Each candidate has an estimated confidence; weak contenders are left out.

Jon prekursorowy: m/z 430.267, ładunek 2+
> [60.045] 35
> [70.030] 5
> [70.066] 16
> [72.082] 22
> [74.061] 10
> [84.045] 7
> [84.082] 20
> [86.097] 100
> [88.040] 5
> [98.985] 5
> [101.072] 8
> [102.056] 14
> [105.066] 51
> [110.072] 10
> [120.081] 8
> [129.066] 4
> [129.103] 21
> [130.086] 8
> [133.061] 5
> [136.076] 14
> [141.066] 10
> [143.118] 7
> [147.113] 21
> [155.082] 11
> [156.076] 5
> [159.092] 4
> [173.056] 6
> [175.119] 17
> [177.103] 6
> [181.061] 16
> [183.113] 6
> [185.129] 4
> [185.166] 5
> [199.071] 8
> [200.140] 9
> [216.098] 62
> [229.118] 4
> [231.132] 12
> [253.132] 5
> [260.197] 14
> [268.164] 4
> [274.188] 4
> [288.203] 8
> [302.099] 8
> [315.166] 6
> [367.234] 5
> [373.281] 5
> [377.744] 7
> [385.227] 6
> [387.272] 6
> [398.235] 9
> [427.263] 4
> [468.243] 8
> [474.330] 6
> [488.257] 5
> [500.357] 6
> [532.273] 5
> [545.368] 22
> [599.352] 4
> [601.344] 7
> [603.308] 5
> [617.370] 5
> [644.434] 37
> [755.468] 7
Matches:
1. SQVATLIK 99%
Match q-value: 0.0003 | Precursor neutral mass: 858.519 Da
Fragment matches:
* 60.045 = a(1)
* 72.082 = Imm-V
* 74.061 = Imm-T
* 84.045 = Imm-Q-NH3
* 84.082 = Imm-K-NH3
* 86.097 = Imm-L/I
* 101.072 = Imm-Q
* 129.103 = y(1)-H2O
* 130.086 = y(1)-NH3
* 147.113 = y(1)
* 199.071 = b(2)-NH3
* 216.098 = b(2)
* 260.197 = y(2)
* 315.166 = b(3)
* 373.281 = y(3)
* 377.744 = y(7)-H2O^2
* 474.330 = y(4)
* 545.368 = y(5)
* 644.434 = y(6)
* 755.468 = y(7)-NH3

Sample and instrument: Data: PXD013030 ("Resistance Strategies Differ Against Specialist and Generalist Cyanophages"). Recorded for this sample: organism: Synechococcus; treatment: cyanophage infection. Digestion was done with trypsin. Measured on Q Exactive (HCD).